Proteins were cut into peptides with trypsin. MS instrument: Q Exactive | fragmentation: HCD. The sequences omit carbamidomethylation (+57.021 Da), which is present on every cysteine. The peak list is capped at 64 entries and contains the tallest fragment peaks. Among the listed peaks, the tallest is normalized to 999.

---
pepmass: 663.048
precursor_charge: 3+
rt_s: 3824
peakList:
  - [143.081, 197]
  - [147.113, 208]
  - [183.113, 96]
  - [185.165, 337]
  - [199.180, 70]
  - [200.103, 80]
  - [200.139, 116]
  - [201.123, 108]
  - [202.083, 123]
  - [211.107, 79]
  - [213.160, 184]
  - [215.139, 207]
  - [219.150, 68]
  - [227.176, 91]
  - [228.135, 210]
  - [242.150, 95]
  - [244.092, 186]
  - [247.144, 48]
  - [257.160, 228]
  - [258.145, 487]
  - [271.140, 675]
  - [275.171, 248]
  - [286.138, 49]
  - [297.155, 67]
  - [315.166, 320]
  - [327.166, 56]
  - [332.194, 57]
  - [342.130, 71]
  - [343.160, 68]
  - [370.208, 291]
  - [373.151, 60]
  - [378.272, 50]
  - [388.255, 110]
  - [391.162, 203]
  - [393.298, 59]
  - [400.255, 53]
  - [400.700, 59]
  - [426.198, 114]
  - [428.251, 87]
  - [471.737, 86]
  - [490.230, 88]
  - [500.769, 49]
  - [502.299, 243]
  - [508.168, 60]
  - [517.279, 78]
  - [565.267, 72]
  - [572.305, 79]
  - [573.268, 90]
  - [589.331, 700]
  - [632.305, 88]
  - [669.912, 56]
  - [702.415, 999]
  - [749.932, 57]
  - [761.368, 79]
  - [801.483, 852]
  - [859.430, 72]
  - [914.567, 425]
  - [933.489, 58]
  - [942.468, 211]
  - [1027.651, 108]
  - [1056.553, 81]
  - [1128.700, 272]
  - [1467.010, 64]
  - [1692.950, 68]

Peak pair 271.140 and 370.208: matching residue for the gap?
For a gap of 99.068, the match is valine (V), with residue mass 99.068.

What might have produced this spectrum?
AAQVFDQVTLLVLSNLQK, 0.99

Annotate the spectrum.
y1 147.113, y2 275.171, y3 388.255, y4 502.299, y5 589.331, y6 702.415, y7 801.483, y8 914.567, y9 1027.651, y10 1128.700, b2 143.081, b3 271.140, b4 370.208, b5 517.279, b6 632.305, b8 859.430, y2-H2O 257.160, y2-NH3 258.145, y5-NH3 572.305, b9-H2O 942.468, VT-H2O internal 183.113, LV-CO internal 185.165, LL-CO internal 199.180, AQ internal 200.103, QV-CO internal 200.139, VT internal 201.123, SN internal 202.083, LV internal 213.160, TL internal 215.139, VF-CO internal 219.150, LL internal 227.176, QV internal 228.135, LQ internal 242.150, DQ internal 244.092, VF internal 247.144, LSN-H2O internal 297.155, LSN internal 315.166, DQV internal 343.160, FDQ internal 391.162, LSNL internal 428.251, QVFD internal 490.230

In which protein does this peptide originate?
Phosphopantetheine adenylyltransferase (coaD, B5Y7V9, Coprothermobacter proteolyticus), residues 24 to 41.

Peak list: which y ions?
y1, y2, y3, y4, y5, y6, y7, y8, y9 and y10.

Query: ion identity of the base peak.
mz=702.415; ion=y6; description=the last 6 residues (LSNLQK), charge 1+